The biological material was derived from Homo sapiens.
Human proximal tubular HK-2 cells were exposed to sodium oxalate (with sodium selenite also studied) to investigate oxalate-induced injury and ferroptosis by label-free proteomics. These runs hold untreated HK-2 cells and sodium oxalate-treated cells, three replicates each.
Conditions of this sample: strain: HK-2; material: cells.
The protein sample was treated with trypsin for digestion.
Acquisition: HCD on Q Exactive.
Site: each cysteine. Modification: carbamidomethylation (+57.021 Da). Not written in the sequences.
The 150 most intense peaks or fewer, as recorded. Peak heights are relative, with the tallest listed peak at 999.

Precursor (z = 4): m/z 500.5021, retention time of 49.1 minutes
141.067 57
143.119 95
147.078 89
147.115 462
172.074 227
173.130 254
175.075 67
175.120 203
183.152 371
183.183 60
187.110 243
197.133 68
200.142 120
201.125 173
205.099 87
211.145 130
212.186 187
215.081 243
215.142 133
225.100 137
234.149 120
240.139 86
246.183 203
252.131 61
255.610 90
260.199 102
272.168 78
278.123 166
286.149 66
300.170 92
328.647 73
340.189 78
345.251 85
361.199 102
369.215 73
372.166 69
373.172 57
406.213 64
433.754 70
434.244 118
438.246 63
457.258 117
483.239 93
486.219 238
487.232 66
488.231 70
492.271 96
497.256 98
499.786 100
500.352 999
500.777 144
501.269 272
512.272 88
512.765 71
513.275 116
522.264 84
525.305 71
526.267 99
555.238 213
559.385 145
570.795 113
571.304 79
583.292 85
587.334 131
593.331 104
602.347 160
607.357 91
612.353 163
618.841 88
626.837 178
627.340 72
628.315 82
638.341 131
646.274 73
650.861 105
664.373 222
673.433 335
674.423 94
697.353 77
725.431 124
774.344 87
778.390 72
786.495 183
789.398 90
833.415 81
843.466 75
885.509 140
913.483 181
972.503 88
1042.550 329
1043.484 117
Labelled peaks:
  147.115 y1+ +K
  260.199 y2+ +L
  525.305 y4+ +HQ
  612.353 y5+ +S
  725.431 y6+ +L
  913.483 y8+ +GM
  457.258 y8++
  1042.550 y9+ +E
  626.837 y11++ +PI
  225.100 b2+ +HS
  372.166 b3+ +F
  486.219 b4+ +N
  512.765 y9-H2O++
  627.340 y11++ M+1
Proposed sequence: HSFNCTPIEGMLSHQLK
Probability correct: 0.99
Elemental formula: C86H135N25O26S2; Error: +17.1 ppm; Bonds covered: 11 of 16; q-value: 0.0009; Protein: Proliferation-associated protein 2G4 (PA2G4, Q9UQ80); Residues: 175-191